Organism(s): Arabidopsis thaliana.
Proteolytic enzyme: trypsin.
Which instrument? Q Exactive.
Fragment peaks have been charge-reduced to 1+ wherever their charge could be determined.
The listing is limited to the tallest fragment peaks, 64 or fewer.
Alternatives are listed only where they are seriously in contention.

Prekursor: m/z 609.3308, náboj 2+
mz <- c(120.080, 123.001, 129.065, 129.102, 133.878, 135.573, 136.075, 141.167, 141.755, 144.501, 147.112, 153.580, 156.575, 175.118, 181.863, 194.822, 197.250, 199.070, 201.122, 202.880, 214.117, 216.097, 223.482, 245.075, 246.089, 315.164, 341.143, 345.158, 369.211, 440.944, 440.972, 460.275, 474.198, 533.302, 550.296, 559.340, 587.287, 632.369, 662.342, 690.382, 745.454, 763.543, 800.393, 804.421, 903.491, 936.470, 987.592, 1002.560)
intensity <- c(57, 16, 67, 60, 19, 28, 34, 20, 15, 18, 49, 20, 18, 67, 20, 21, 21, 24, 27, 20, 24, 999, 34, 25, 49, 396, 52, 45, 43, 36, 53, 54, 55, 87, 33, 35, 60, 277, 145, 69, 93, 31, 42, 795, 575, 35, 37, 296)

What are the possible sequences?
* TNVVNMVEIAK 0.99

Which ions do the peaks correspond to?
y1 = 147.112 | y4 = 460.275 | y5 = 559.340 | y6 = 690.382 | y7 = 804.421 | y8 = 903.491 | y9 = 1002.560 | b2 = 216.097 | b3 = 315.164 | y1-H2O = 129.102 | y2-NH3 = 201.122 | y10-NH3 2+ = 550.296 | b2-NH3 = 199.070 | int NV = 214.117 | int NM = 246.089 | int VNM = 345.158 | int NMVE = 474.198

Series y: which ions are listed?
y1, y4, y5, y6, y7, y8 and y9.

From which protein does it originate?
Probable eukaryotic translation initiation factor 5-1 (At1g36730, Q9C8F1), residues 36 to 46 (other genes whose proteins hold it: 2).

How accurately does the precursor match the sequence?
Against the calculated m/z of 609.3316, the error is -1.2 ppm.